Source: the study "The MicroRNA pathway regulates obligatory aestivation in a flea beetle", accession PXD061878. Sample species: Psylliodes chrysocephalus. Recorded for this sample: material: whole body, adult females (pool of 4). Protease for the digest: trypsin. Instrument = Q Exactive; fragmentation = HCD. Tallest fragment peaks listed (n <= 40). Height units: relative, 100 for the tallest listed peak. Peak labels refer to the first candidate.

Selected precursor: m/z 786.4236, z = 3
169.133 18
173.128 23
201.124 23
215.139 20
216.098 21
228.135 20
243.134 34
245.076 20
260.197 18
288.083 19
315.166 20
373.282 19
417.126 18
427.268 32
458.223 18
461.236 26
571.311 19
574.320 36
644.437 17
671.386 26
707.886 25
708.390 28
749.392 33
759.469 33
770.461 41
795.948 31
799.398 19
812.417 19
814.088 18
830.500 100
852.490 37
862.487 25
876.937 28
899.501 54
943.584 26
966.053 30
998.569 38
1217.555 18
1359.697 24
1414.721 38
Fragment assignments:
y2	260.197
int(N(deam)GD)	288.083
y3	373.282
int(N(deam)GDE)	417.126
b4	427.268
y6	644.437
b6	671.386
y7	759.469
b7	770.461
y8	830.500
b8	899.501
y9	943.584
b9	998.569
y13	1359.697
Suggested sequence: KGQLPFVEVN(deam)GDEIADSAIIIK - fairly confident, 90%
Error: -1.5 ppm | Intensity explained: 42% | Stretches of unproven order: K1-L4, P5-F6, N10-E13, S17-I19, I21-K22